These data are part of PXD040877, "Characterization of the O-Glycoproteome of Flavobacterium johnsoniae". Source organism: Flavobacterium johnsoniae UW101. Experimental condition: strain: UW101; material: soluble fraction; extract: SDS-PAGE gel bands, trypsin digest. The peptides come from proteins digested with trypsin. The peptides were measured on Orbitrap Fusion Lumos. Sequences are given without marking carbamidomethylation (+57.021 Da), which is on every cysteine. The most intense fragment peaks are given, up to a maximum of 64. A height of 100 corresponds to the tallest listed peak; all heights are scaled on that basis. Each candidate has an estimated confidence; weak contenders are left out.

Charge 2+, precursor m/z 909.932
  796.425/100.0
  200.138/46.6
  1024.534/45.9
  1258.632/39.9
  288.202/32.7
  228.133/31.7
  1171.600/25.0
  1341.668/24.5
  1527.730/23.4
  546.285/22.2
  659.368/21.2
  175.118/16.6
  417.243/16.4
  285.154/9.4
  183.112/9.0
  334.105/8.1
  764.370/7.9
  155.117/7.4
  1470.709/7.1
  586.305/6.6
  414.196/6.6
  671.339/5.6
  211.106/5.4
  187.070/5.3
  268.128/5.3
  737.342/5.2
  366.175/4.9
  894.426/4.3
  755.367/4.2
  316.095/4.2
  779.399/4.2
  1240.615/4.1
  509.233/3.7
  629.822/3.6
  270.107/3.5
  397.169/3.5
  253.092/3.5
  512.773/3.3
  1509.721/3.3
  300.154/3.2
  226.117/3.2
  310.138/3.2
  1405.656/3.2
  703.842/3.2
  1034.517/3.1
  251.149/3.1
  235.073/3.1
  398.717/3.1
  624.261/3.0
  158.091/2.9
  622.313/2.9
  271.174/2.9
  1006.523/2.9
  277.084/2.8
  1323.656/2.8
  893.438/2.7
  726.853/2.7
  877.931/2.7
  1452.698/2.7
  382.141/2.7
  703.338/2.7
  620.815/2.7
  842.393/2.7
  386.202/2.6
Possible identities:
#1 NLGEM(ox)SFLDHLEELR [99%]
PTMs: oxidation on M5; Elemental formula: C78H123N21O27S; Theoretical neutral mass: 1817.8618 Da; Cleavages seen: 12 of 14; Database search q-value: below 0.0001; Source protein: Sec-independent protein translocase protein TatC (tatC, A5FNA6); Residues: 5-19; Observed mass: 1817.849 Da; Residues the ladder does not order: N1-L2, L8-D9
Annotation:
  796.425/100.0 [y6]
  200.138/46.6 [a2]
  1024.534/45.9 [y8]
  1258.632/39.9 [y10]
  288.202/32.7 [y2]
  228.133/31.7 [b2]
  1171.600/25.0 [y9]
  1341.668/24.5 [y11-CH4SO]
  1527.730/23.4 [y13-CH4SO]
  546.285/22.2 [y4]
  659.368/21.2 [y5]
  175.118/16.6 [y1]
  417.243/16.4 [y3]
  285.154/9.4 [b3]
  183.112/9.0 [unknown]
  334.105/8.1 [internal-GEM(ox)]
  764.370/7.9 [unknown]
  155.117/7.4 [unknown]
  1470.709/7.1 [y12-CH4SO]
  586.305/6.6 [y9(2+)]
  414.196/6.6 [b4]
  671.339/5.6 [y11-CH4SO(2+)]
  211.106/5.4 [b2-NH3]
  187.070/5.3 [internal-GE]
  268.128/5.3 [b3-NH3]
  737.342/5.2 [unknown]
  366.175/4.9 [internal-LDH]
  894.426/4.3 [y7-NH3]
  755.367/4.2 [unknown]
  316.095/4.2 [internal-GEM(ox)-H2O]
  779.399/4.2 [y6-NH3]
  1240.615/4.1 [y10-H2O]
  509.233/3.7 [internal-HLEE]
  629.822/3.6 [y10(2+)]
  270.107/3.5 [unknown]
  397.169/3.5 [b4-NH3]
  253.092/3.5 [internal-DH]
  512.773/3.3 [y8(2+)]
  1509.721/3.3 [unknown]
  300.154/3.2 [internal-LGE]
  226.117/3.2 [unknown]
  310.138/3.2 [unknown]
  1405.656/3.2 [unknown]
  703.842/3.2 [y11(2+) iso1]
  1034.517/3.1 [unknown]
  251.149/3.1 [internal-HL]
  235.073/3.1 [internal-M(ox)S]
  398.717/3.1 [unknown]
  624.261/3.0 [unknown]
  158.091/2.9 [y1-NH3]
  622.313/2.9 [unknown]
  271.174/2.9 [y2-NH3]
  1006.523/2.9 [y8-H2O]
  277.084/2.8 [internal-EM(ox)]
  1323.656/2.8 [unknown]
  893.438/2.7 [y7-H2O]
  726.853/2.7 [unknown]
  877.931/2.7 [p-CH4SO(2+)]
  1452.698/2.7 [unknown]
  382.141/2.7 [internal-M(ox)SF]
  703.338/2.7 [y11(2+)]
  620.815/2.7 [y10-H2O(2+)]
  842.393/2.7 [unknown]
  386.202/2.6 [a4]